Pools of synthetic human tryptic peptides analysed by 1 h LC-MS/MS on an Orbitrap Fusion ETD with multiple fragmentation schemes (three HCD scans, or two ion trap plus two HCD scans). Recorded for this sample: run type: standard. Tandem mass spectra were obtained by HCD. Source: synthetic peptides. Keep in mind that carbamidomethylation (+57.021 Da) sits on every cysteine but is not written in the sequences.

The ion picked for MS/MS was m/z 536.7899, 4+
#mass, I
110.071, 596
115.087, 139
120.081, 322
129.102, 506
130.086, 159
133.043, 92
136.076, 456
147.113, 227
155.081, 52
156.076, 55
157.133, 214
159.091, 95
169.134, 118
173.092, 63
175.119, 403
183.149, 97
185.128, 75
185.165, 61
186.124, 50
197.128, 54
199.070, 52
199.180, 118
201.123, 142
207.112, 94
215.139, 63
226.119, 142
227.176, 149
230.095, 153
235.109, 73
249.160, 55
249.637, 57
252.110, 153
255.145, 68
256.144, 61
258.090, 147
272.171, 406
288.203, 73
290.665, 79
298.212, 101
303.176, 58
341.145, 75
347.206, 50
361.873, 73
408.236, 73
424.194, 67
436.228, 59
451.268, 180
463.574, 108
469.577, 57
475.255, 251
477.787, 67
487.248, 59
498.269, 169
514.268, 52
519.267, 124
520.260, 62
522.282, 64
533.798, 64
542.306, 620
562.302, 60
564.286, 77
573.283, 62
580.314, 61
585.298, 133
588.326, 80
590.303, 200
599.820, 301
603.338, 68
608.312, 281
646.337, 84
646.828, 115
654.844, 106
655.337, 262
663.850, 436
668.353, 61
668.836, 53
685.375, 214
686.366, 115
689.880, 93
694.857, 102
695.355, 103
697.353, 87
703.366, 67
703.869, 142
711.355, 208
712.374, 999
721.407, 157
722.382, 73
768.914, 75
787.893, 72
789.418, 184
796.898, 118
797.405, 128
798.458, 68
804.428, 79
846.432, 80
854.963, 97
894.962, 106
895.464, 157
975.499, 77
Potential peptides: {"ALNHTALPQDERLPHYLR": "99%"}
Mods: none; Formula: C95H150N30O27; Theoretical neutral mass: 2143.1287 Da; Share of listed intensity explained: 53%; Backbone bonds with an ion: 15 of 17; Precursor neutral mass: 2143.130 Da
Marked peaks:
m/z 110.071: H immonium
m/z 136.076: Y immonium
m/z 155.081: int. TA-H2O
m/z 157.133: a2
m/z 173.092: int. TA
m/z 175.119: y1
m/z 185.128: b2
m/z 226.119: int. PQ
m/z 252.110: int. NH
m/z 288.203: y2
m/z 341.145: int. PQD
m/z 361.873: y8+++
m/z 408.236: a4
m/z 424.194: int. NHTA
m/z 436.228: b4
m/z 451.268: y3
m/z 475.255: y11+++
m/z 477.787: y7++
m/z 519.267: b5-H2O
m/z 520.260: b5-NH3
m/z 533.798: y8-NH3++
m/z 542.306: y8++
m/z 588.326: y4
m/z 590.303: b6-H2O
m/z 599.820: y9++
m/z 608.312: b6
m/z 654.844: y10-H2O++
m/z 655.337: y10-NH3++
m/z 663.850: y10++
m/z 668.353: y5-NH3
m/z 685.375: y5
m/z 703.366: y11-H2O++
m/z 703.869: y11-NH3++
m/z 712.374: y11++
m/z 721.407: b7
m/z 768.914: y12++
m/z 798.458: y6
m/z 804.428: y13++
m/z 846.432: y14-NH3++
m/z 854.963: y14++